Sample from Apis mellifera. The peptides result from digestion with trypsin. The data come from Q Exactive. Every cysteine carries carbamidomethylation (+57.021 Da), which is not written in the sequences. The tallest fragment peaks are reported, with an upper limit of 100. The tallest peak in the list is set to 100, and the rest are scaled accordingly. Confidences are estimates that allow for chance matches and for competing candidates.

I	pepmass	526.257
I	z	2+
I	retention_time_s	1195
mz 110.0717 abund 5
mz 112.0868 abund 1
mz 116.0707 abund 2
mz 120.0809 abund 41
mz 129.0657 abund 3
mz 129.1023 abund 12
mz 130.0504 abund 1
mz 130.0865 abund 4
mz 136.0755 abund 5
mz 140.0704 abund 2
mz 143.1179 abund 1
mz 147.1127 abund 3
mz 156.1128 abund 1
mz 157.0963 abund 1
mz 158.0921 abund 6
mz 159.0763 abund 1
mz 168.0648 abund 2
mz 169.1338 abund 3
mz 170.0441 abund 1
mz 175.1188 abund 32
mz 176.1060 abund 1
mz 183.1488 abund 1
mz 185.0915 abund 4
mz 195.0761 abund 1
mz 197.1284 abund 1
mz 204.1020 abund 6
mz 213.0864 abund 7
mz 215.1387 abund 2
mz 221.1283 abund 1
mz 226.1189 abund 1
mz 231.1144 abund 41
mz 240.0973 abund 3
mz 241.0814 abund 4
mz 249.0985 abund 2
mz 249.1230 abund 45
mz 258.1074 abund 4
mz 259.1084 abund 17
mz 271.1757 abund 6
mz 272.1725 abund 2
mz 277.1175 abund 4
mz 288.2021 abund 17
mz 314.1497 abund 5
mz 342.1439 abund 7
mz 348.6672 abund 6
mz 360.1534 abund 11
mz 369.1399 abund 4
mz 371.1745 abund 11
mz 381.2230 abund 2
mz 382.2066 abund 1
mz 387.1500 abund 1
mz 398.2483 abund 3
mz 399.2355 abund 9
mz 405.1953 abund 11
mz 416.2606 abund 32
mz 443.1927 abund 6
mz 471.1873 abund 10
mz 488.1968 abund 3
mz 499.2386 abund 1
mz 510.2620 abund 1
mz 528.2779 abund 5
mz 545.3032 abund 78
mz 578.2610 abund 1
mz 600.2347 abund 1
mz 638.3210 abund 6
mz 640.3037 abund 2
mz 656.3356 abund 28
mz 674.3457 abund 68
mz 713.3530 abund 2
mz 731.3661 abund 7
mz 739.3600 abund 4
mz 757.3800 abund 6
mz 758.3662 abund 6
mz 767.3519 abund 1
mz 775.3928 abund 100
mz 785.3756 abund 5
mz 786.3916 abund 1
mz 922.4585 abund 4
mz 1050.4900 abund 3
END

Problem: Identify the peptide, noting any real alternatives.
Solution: EFTEEQLR (prob. 0.99)

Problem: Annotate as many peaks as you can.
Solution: 175.1188 = y(1)+ | 288.2021 = y(2)+ | 416.2606 = y(3)+ | 545.3032 = y(4)+ | 674.3457 = y(5)+ | 775.3928 = y(6)+ | 922.4585 = y(7)+ | 277.1175 = b(2)+ | 158.0921 = y(1)-NH3+ | 271.1757 = y(2)-NH3+ | 398.2483 = y(3)-H2O+ | 399.2355 = y(3)-NH3+ | 528.2779 = y(4)-NH3+ | 656.3356 = y(5)-H2O+ | 757.3800 = y(6)-H2O+ | 758.3662 = y(6)-NH3+ | 259.1084 = b(2)-H2O+ | 360.1534 = b(3)-H2O+ | 249.1230 = a(2)+ | 240.0973 = EQ-H2O internal | 258.1074 = EQ internal | 369.1399 = EEQ-H2O internal | 387.1500 = EEQ internal | 488.1968 = TEEQ internal | 112.0868 = imm(R-NH3) | 120.0809 = imm(F)